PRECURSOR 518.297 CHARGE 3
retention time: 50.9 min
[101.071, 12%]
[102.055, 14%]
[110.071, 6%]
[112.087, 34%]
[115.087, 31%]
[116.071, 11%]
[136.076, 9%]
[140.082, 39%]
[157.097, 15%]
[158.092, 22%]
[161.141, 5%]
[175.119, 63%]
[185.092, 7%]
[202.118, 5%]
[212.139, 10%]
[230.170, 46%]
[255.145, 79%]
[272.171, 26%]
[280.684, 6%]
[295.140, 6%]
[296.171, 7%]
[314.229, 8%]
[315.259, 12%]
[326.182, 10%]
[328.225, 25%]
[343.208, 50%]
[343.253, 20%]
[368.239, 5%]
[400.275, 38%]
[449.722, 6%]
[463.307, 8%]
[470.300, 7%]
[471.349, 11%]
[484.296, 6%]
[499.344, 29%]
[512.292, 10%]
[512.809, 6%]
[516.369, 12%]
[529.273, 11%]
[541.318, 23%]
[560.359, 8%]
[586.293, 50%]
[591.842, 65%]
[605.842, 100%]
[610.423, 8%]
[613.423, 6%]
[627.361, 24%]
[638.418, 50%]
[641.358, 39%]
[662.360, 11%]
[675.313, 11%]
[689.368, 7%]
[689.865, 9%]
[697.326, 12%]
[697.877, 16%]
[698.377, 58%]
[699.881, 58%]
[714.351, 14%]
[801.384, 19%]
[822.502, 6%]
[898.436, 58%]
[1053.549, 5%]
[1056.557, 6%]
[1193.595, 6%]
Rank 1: [TMT6plex]-LGVRPSQGGEAPR, high
Molecular formula: C63[13C]4H114N21[15N]O20
Calculated mass: 1551.8684 Da
Share of listed intensity explained: 67%
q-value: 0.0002
Species: Mus musculus
Explained peaks:
ion	m/z
b10^2	605.842
y2-NH3	255.145
y1	175.119
y9	898.436
b4-NH3	638.418
y3	343.208
y6	586.293
cleaved tag	230.170
b11^2	641.358
b2	400.275
imm(R-NH3)	112.087
b3	499.344
y2	272.171
b4^2	328.225
b9^2	541.318
y1-NH3	158.092
b1	343.253
y8	801.384
int. GV	157.097
imm(E)	102.055
y7	714.351
imm(Q)	101.071
y7-NH3	697.326
a1	315.259
y5	529.273
a3	471.349
p-H2O^3	512.292
y3-NH3	326.182
int. PS	185.092
y12-NH3	1193.595
y9^2	449.722
b7^2	484.296
b6-NH3	822.502
b8^2	512.809
b5-NH3^2	368.239

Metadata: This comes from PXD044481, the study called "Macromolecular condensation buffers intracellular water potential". Sample species: Mus musculus. Digested with trypsin. Spectra were recorded on Q Exactive using HCD fragmentation.